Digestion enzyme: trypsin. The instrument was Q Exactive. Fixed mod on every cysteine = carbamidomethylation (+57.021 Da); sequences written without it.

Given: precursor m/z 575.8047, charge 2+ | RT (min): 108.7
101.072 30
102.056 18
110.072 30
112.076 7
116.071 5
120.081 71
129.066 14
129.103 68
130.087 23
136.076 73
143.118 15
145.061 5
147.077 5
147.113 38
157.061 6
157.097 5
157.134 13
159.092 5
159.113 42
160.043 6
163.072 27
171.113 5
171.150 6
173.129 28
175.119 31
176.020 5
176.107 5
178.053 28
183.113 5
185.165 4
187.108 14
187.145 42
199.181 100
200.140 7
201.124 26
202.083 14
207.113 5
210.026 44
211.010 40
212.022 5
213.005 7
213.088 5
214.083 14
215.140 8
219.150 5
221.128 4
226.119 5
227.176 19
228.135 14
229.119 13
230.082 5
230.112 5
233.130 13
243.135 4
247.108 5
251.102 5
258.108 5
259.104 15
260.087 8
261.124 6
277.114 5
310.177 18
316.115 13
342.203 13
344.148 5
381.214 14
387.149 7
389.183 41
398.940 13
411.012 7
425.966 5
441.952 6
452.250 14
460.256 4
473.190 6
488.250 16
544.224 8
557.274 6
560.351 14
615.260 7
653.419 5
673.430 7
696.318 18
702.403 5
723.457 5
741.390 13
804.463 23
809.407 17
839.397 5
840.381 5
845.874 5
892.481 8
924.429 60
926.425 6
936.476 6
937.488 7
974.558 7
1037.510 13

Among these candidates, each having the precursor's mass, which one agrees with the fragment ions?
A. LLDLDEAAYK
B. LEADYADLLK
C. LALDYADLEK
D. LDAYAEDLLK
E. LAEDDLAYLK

(A)

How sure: 99%
Fragment matches:
199.181  a2
136.076  immonium Y
129.103  y1-H2O
924.429  y8
147.113  y1
130.087  y1-NH3
227.176  b2
102.056  immonium E
310.177  y2
696.318  y6
809.407  y7
452.250  y4
381.214  y3
1037.510  y9
316.115  DEA internal
342.203  b3
387.149  DEAA internal
473.190  DLDE internal
344.148  DLD internal